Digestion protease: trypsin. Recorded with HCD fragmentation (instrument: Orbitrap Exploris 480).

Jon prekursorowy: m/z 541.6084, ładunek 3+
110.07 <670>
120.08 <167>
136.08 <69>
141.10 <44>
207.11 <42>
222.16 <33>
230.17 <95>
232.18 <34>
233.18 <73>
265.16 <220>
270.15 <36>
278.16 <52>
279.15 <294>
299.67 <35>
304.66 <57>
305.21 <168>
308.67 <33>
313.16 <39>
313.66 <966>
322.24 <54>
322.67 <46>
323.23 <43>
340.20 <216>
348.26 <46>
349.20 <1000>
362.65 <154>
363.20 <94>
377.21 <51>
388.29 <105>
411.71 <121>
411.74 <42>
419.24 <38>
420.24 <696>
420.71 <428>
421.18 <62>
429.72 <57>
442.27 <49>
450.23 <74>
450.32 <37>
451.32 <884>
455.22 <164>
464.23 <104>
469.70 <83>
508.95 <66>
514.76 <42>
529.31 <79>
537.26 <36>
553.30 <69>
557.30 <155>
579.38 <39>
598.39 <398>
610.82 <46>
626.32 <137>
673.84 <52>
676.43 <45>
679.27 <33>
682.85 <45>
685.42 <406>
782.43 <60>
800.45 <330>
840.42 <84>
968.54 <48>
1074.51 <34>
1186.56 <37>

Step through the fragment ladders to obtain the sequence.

The neutral mass is 1621.803 Da for the 3+ precursor at m/z 541.6084.

y ions in order from the C-terminus, measured from water plus a proton (19.018):
y1 451.32: +432.30 = K(+304.21)
y2 598.39: +147.07 = F
y3 685.42: +87.03 = S
y4 800.45: +115.03 = D
Delta (MH+ - last y): 822.36 = an unresolved gap

b series | from N-terminus | start H+ (1.007):
b1 420.24: +419.23 = D with the terminal +304.21
b2 557.30: +137.06 = H

Given the precursor mass, the b ion at 557.30 and the y ion at 800.45 break bonds that are 266.07 apart: an unresolved gap

Reading, N- to C-terminus: (tmtpro)-DH<gap 266.07>DSFK(tmtpro) (unresolved stretches are given as masses).

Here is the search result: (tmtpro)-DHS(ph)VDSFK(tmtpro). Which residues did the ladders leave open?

266.07 Da is S(ph)V, whose residues add up to 266.067.
Peptide mass: 1621.800 Da (calculated).

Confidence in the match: 99%
Peaks accounted for:
Imm-H	110.07
Imm-F	120.08
b(2)-H2O^2+	270.15
b(2)^2+	279.15
intact tag	305.21
b(3)-H3PO4^2+	313.66
b(3)^2+	362.65
b(4)-H3PO4^2+	363.20
b(1)	420.24
b(5)-H3PO4^2+	420.71
y(1)	451.32
b(6)-H3PO4^2+	464.23
b(5)^2+	469.70
precursor-H3PO4^3+	508.95
a(2)	529.31
y(7)-H3PO4^2+	553.30
b(2)	557.30
y(2)	598.39
b(3)-H3PO4	626.32
y(3)	685.42
y(4)-H2O	782.43
y(4)	800.45
b(5)-H3PO4	840.42
y(6)-H3PO4	968.54
b(7)-H3PO4	1074.51
y(7)-NH3	1186.56